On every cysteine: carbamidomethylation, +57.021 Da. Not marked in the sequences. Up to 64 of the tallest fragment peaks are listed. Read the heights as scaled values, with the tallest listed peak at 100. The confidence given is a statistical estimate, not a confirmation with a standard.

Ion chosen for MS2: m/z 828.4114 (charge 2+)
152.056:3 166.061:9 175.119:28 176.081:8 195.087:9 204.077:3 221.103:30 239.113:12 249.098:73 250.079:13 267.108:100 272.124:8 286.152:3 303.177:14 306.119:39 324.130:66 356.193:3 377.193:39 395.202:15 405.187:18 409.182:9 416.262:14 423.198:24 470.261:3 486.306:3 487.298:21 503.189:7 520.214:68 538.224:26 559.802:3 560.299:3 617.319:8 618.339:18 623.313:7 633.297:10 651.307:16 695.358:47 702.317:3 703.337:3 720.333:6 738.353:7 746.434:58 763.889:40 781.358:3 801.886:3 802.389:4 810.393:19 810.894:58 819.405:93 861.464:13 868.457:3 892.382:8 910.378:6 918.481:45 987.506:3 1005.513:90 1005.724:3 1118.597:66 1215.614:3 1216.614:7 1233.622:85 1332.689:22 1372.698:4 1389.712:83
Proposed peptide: EHGVDLSGDKMALQR, probability 99%
Monoisotopic mass: 1654.8097 Da
Mass error: -0.9 ppm
Matched intensity: 84%
Protein's organism: Ruegeria pomeroyi
Neutral mass: 1654.808 Da
Order not fixed by the main ion series: none
Assignments: [(175.119, "y1"), (195.087, "internal HG"), (239.113, "a2"), (249.098, "b2-H2O"), (267.108, "b2"), (272.124, "internal GVD"), (286.152, "y2-NH3"), (303.177, "y2"), (306.119, "b3-H2O"), (324.130, "b3"), (395.202, "a4"), (405.187, "b4-H2O"), (409.182, "internal HGVD"), (416.262, "y3"), (423.198, "b4"), (487.298, "y4"), (520.214, "b5-H2O"), (538.224, "b5"), (559.802, "y10++"), (560.299, "y10++ isotope"), (617.319, "y11++"), (618.339, "y5"), (623.313, "a6"), (633.297, "b6-H2O"), (651.307, "b6"), (695.358, "y13++"), (720.333, "b7-H2O"), (746.434, "y6"), (763.889, "y14++"), (819.405, "precursor-H2O++"), (861.464, "y7"), (892.382, "b9-H2O"), (918.481, "y8"), (987.506, "y9-H2O"), (1005.513, "y9"), (1118.597, "y10"), (1215.614, "y11-H2O"), (1233.622, "y11"), (1332.689, "y12"), (1372.698, "y13-NH3"), (1389.712, "y13")]

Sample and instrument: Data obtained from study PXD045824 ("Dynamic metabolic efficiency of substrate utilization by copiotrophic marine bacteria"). Organisms in this study: Alteromonas macleodii and Ruegeria pomeroyi DSS-3. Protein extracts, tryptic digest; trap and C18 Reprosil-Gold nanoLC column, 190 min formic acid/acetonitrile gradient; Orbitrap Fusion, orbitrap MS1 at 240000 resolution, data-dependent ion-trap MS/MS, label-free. Conditions of this sample: strain: DSS-3; material: cells; medium: acetate. Digestion was done with trypsin. MS instrument: Orbitrap Fusion.